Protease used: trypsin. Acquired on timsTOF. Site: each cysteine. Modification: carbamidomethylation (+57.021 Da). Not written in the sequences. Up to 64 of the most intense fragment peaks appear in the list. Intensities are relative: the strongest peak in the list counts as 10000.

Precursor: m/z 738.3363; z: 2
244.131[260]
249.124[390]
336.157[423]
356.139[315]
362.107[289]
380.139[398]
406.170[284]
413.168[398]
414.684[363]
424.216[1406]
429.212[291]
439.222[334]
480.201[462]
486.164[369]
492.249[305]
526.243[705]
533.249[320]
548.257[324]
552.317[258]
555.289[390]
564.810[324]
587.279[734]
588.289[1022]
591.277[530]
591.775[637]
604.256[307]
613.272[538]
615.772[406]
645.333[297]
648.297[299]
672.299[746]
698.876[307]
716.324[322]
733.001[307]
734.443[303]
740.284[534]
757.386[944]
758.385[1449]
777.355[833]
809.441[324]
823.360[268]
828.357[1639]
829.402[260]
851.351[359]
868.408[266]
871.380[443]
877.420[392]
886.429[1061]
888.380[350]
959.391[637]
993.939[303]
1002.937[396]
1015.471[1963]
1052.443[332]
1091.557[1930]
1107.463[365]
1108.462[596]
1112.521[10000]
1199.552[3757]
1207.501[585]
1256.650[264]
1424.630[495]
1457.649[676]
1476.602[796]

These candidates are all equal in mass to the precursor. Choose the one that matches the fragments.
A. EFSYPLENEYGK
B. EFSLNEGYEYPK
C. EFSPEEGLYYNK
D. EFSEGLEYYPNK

C
Matched b and y ions: 2 for A, 4 for B, 8 for C and 3 for D.

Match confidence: 99%
Explained peaks: 244.131 is y2-NH3, 249.124 is a2, 336.157 is a3, 413.168 is internal-PEEG, 424.216 is y3, 548.257 is y9-NH3^2, 587.279 is y4, 591.277 is y10-H2O^2, 591.775 is y10-NH3^2, 757.386 is y6, 868.408 is y7-H2O, 871.380 is b8-H2O, 886.429 is y7, 1015.471 is y8, 1052.443 is b9, 1112.521 is y9, 1199.552 is y10